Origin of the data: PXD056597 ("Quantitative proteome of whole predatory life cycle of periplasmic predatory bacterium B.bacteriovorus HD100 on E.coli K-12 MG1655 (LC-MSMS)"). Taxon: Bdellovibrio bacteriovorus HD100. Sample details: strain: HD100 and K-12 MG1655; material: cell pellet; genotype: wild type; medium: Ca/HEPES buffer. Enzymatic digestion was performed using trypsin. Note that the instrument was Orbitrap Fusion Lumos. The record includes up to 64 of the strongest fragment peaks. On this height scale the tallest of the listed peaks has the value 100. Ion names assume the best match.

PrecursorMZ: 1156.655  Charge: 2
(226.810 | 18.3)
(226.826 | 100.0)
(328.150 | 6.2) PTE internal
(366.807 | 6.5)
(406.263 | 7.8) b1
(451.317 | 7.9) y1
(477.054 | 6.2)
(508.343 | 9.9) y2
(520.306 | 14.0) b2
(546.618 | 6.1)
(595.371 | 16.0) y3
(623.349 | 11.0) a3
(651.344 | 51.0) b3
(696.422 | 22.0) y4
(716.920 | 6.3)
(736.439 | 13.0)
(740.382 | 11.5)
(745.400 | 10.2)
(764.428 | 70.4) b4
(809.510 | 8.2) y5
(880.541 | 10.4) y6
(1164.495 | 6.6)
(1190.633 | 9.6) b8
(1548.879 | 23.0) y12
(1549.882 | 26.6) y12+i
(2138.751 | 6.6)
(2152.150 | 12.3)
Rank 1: [TMTpro]-TNMIPTEVLEAITSGK[TMTpro] - high
Modifications: a TMTpro tag on the N-terminus and a TMTpro tag on K16
Chemical formula: C89[13C]14H176N20[15N]4O32S
Theoretical neutral mass: 2311.2954 Da
Backbone bonds with an ion: 11 of 15
From protein: Endolytic murein transglycosylase (mltG, Q6MRF5)
Taxon: Bdellovibrio bacteriovorus
Precursor neutral mass: 2311.295 Da
Stretches of unproven order: P5-V8, L9-E10